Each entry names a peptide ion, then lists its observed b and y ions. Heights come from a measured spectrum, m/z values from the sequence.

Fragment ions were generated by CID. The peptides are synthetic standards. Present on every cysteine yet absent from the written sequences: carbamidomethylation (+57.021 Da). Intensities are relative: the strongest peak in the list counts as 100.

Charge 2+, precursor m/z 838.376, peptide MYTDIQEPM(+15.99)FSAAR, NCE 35
246.156 1 y2
295.111 3 b2
317.193 3 y3
396.159 4 b3
398.195 1 y7^2+
404.225 7 y4
462.716 1 y8^2+
511.186 9 b4
526.745 2 y9^2+
551.294 5 y5
583.287 1 y10^2+
624.270 22 b5
691.324 15 y12^2+
698.329 1 y6
752.328 18 b6
772.856 3 y13^2+
795.382 100 y7
881.371 40 b7
924.424 47 y8
978.424 1 b8
1052.483 57 y9
1125.459 2 b9
1165.567 8 y10
1272.527 5 b10
1280.594 7 y11
1359.560 3 b11
1381.642 4 y12
1430.597 3 b12
1501.634 2 b13
1544.705 1 y13

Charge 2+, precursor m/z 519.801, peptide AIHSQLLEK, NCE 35
147.113 1 y1
185.128 1 b2
205.113 1 b4^2+
269.143 1 b5^2+
276.155 3 y2
322.187 8 b3
325.685 1 b6^2+
359.211 1 y6^2+
382.227 1 b7^2+
389.239 2 y3
409.219 2 b4
427.740 100 y7^2+
446.748 1 b8^2+
484.282 3 y8^2+
502.324 16 y4
537.278 1 b5
630.382 3 y5
650.362 3 b6
717.414 21 y6
763.446 3 b7
854.473 9 y7
892.489 4 b8
967.557 1 y8

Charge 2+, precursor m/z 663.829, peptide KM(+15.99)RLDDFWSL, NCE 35
219.134 10 y2
276.138 1 b2
330.679 1 b5^2+
388.192 8 b6^2+
405.213 11 y3
432.239 5 b3
461.726 7 b7^2+
526.264 1 y8^2+
545.323 13 b4
552.282 24 y4
554.766 100 b8^2+
598.282 79 b9^2+
660.350 1 b5
667.309 1 y5
775.377 72 b6
782.336 1 y6
895.420 2 y7
922.445 28 b7
1051.521 7 y8
1108.524 21 b8
1195.556 1 b9
1198.556 16 y9

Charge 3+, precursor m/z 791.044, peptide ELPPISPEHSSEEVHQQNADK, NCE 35
243.134 2 b2
262.140 1 y2
333.177 2 y3
340.187 3 b3
352.172 1 y6^2+
420.702 6 y7^2+
437.239 1 b4
447.220 1 y4
470.236 10 y8^2+
534.757 3 y9^2+
544.275 4 b10^2+
550.324 2 b5
575.278 5 y5
599.278 2 y10^2+
637.356 3 b6
686.310 8 y12^2+
703.337 13 y6
716.833 2 b13^2+
734.408 2 b7
754.840 16 y13^2+
766.367 2 b14^2+
819.361 2 y14^2+
840.396 9 y7
863.451 1 b8
867.888 59 y15^2+
911.404 63 y16^2+
967.946 4 y17^2+
1000.510 1 b9
1016.472 100 y18^2+
1055.495 24 b19^2+
1064.998 95 y19^2+
1068.507 1 y9
1113.009 12 b20^2+
1121.540 1 y20^2+
1303.616 2 b12

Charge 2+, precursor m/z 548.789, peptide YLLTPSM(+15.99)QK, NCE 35
275.171 1 y2
277.155 59 b2
303.649 4 y5^2+
354.173 1 y6^2+
390.239 28 b3
410.715 15 y7^2+
422.207 1 y3
467.257 1 y8^2+
491.286 44 b4
509.239 2 y4
588.339 1 b5
606.292 100 y5
675.371 1 b6
707.339 76 y6
820.423 96 y7
822.407 3 b7
933.507 2 y8
950.465 2 b8

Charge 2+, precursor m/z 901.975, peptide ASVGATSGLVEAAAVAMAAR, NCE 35
258.145 1 b3
315.166 1 b4
317.193 8 y3
386.203 3 b5
448.234 27 y4
487.251 4 b6
519.271 65 y5
530.284 2 y11^2+
574.283 4 b7
615.337 1 y13^2+
618.339 38 y6
631.305 4 b8
689.376 62 y7
709.377 10 y15^2+
744.389 14 b9
760.413 59 y8
773.406 4 y17^2+
822.941 16 y18^2+
831.451 53 y9
843.457 17 b10
866.457 5 y19^2+
960.493 100 y10
972.500 15 b11
1043.537 14 b12
1059.562 87 y11
1114.574 14 b13
1172.646 22 y12
1185.611 15 b14
1229.667 47 y13
1284.679 16 b15
1316.699 28 y14
1355.717 17 b16
1417.747 22 y15
1486.757 5 b17
1488.784 4 y16
1545.805 3 y17
1557.794 4 b18
1628.831 5 b19
1644.874 1 y18

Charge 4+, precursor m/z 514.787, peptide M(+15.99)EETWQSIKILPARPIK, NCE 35
147.113 1 y1
171.788 1 y4^3+
179.128 1 y3^2+
227.818 1 y6^3+
257.179 1 y4^2+
260.197 6 y2
265.513 1 y7^3+
277.085 12 b2
292.698 1 y5^2+
303.208 1 y8^3+
341.224 13 y6^2+
345.906 2 y9^3+
357.250 2 y3
383.601 5 y10^3+
397.766 6 y7^2+
406.128 11 b3
412.611 15 y11^3+
454.308 10 y8^2+
455.298 28 y12^3+
513.351 1 y4
517.324 1 y13^3+
518.355 3 y9^2+
567.299 4 b14^3+
574.898 6 y10^2+
575.266 6 b9^2+
584.388 4 y5
594.021 100 y15^3+
618.414 24 y11^2+
631.808 27 b10^2+
637.035 24 y16^3+
637.345 24 b16^3+
681.441 52 y6
682.443 34 y12^2+
688.350 2 b11^2+
693.255 3 b5
736.876 1 b12^2+
772.395 1 b13^2+
775.482 7 y13^2+
794.525 5 y7
821.313 1 b6
826.006 4 y14^2+
850.445 1 b14^2+
890.528 1 y15^2+
907.609 2 y8
908.345 1 b7
955.514 1 b16^2+
1021.430 1 b8
1035.704 1 y9
1149.525 1 b9
1262.609 1 b10
1375.693 1 b11

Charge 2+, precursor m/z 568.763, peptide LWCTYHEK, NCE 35
276.155 3 y2
288.642 1 y4^2+
300.171 26 b2
339.166 1 y5^2+
413.214 5 y3
419.182 4 y6^2+
431.189 1 b6^2+
460.201 7 b3
512.221 30 y7^2+
561.249 1 b4
576.278 3 y4
677.325 23 y5
724.312 1 b5
837.356 100 y6
861.371 7 b6
990.414 4 b7
1023.435 4 y7

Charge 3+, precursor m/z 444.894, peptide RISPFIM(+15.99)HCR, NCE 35
168.078 1 y2^2+
175.119 6 y1
179.116 1 b3^2+
227.642 4 b4^2+
236.608 12 y3^2+
270.192 2 b2
301.176 3 b5^2+
310.126 18 y4^2+
335.150 32 y2
357.224 20 b3
357.719 20 b6^2+
366.668 19 y5^2+
431.236 14 b7^2+
440.202 1 y6^2+
454.277 6 b4
472.209 62 y3
488.728 3 y7^2+
499.766 6 b8^2+
532.244 3 y8^2+
579.781 6 b9^2+
588.786 4 y9^2+
601.346 100 b5
619.244 48 y4
714.430 36 b6
732.328 11 y5
861.465 6 b7
879.396 1 y6
976.449 1 y7
998.524 1 b8
1063.481 1 y8
1176.565 1 y9

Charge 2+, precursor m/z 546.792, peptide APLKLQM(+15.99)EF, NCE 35
166.086 5 y1
169.097 6 b2
262.184 1 b5^2+
282.181 11 b3
295.129 6 y2
326.213 1 b6^2+
399.731 7 b7^2+
406.205 2 y6^2+
410.276 16 b4
442.164 32 y3
462.747 4 y7^2+
464.252 95 b8^2+
511.273 100 y8^2+
523.360 34 b5
570.223 7 y4
651.419 36 b6
683.307 17 y5
798.454 30 b7
811.402 28 y6
924.486 23 y7
927.497 21 b8
1021.539 1 y8

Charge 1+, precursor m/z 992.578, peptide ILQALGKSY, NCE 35
355.234 13 b3
397.208 6 y3
426.271 23 b4
454.230 16 y4
539.355 31 b5
567.314 13 y5
596.377 32 b6
638.351 16 y6
724.472 32 b7
766.409 7 y7
811.504 100 b8
879.493 2 y8